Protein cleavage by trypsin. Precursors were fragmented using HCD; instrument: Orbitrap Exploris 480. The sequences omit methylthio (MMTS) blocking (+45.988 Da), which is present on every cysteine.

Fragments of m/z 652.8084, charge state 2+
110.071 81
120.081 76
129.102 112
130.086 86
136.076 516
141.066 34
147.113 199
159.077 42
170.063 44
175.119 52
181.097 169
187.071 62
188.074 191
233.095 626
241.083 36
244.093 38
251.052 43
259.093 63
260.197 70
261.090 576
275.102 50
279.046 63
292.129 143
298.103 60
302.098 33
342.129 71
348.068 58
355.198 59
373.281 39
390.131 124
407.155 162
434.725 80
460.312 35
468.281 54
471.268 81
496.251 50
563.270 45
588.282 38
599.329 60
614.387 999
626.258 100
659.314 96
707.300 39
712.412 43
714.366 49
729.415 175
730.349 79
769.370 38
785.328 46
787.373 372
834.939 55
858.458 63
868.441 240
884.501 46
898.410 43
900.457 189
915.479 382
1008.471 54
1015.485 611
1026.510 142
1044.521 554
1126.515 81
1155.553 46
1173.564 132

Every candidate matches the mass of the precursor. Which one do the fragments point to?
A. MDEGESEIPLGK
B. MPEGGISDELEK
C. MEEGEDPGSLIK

MEEGEDPGSLIK, listed as C. Counting the matched b and y ions gives 2 for A, 2 for B and 12 for C.

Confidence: firm, 99%
Matched peaks: y(1)-H2O = 129.102, y(1)-NH3 = 130.086, y(1) = 147.113, int EG-CO = 159.077, int EG = 187.071, a(2) = 233.095, int EE-H2O = 241.083, int EE = 259.093, y(2) = 260.197, b(2) = 261.090, int GED = 302.098, int EDP = 342.129, int PGSL = 355.198, y(3) = 373.281, b(3) = 390.131, y(4) = 460.312, int PGSLI = 468.281, y(6) = 614.387, y(7) = 729.415, y(8) = 858.458, y(9) = 915.479, y(10)-H2O = 1026.510, y(10) = 1044.521, y(11)-H2O = 1155.553, y(11) = 1173.564
Likely also present: YQDLGAYYSAR, 2+, precursor 653.80. Ions: y(1) = 175.119, b(2) = 292.129, b(3) = 407.155, y(4) = 496.251, y(5) = 659.314, y(6) = 730.349, y(7) = 787.373, y(8) = 900.457, y(9) = 1015.485